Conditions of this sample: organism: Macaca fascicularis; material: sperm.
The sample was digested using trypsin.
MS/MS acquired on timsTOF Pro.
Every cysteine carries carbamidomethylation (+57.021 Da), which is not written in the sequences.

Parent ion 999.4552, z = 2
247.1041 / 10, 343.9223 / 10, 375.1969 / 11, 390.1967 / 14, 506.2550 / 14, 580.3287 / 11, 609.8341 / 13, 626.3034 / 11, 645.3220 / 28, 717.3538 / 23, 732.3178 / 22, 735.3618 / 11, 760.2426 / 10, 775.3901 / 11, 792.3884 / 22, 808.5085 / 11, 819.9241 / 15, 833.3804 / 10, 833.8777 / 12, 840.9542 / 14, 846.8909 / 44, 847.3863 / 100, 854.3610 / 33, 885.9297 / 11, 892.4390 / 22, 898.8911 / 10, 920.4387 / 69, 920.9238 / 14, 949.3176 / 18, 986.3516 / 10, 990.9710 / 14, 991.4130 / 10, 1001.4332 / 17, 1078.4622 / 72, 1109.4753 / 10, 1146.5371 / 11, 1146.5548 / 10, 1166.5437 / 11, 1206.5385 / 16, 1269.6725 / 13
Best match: TGFPLEFQPQPYSDESR (prob. 0.45); alternatively anything else (prob. 0.55)
Measured neutral mass: 1996.896 Da
Fragment matches:
390.1967 → int LEF
645.3220 → b6
792.3884 → b7
846.8909 → y14++
920.4387 → b8
990.9710 → prec-NH3++
1078.4622 → y9
1206.5385 → y10